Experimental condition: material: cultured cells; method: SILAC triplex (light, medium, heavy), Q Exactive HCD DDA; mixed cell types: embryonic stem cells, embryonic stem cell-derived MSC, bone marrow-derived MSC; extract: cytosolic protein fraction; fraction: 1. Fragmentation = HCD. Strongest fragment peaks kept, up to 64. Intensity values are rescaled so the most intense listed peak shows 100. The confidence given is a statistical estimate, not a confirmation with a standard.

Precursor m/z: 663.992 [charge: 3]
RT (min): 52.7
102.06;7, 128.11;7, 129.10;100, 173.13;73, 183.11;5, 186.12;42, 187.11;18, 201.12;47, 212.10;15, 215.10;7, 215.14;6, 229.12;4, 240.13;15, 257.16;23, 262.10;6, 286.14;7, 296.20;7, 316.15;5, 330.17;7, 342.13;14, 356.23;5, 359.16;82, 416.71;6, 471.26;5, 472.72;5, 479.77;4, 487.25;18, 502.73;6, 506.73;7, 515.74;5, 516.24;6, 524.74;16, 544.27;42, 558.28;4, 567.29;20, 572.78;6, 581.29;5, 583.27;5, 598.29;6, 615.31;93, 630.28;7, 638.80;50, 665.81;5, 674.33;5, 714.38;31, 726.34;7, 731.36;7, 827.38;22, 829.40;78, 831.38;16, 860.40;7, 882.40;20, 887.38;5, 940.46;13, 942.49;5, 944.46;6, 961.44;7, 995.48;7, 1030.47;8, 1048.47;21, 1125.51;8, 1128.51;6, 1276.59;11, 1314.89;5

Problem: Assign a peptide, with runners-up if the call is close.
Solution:
- KESKEEETSIDVAGKPNE [99%]

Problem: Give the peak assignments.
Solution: y2 +NE at 262.10, y3 +P at 359.16, y4 +K at 487.25, y5 +G at 544.27, y6 +A at 615.31, y7 +V at 714.38, y8 +D at 829.40, y9 +I at 942.49, b6 at 731.36, b7 +E at 860.40, b8 +T at 961.44, b9 +S at 1048.47, b9 2+ at 524.74, b10 2+ +I at 581.29, b11 +D at 1276.59, b11 2+ at 638.80, y3-NH3 at 342.13, y6-NH3 at 598.29, b2-H2O at 240.13, b8-NH3 2+ at 472.72, b9-H2O at 1030.47, b9-H2O 2+ at 515.74, b10-NH3 2+ at 572.78, b11-NH3 2+ at 630.28, precursor 2+ at 995.48, internal-SI-CO at 173.13, internal-SI-H2O at 183.11, internal-GK at 186.12, internal-DV-CO at 187.11, internal-SI at 201.12, internal-PN at 212.10, internal-DV at 215.10, internal-ID at 229.12, internal-AGK at 257.16, internal-DVA at 286.14, internal-SID at 316.15, internal-VAGK at 356.23, imm. E at 102.06, b9-H2O 2+ iso1 at 516.24

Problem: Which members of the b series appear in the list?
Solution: b6, b7, b8, b9, b10 and b11.

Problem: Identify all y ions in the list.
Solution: y2, y3, y4, y5, y6, y7, y8 and y9.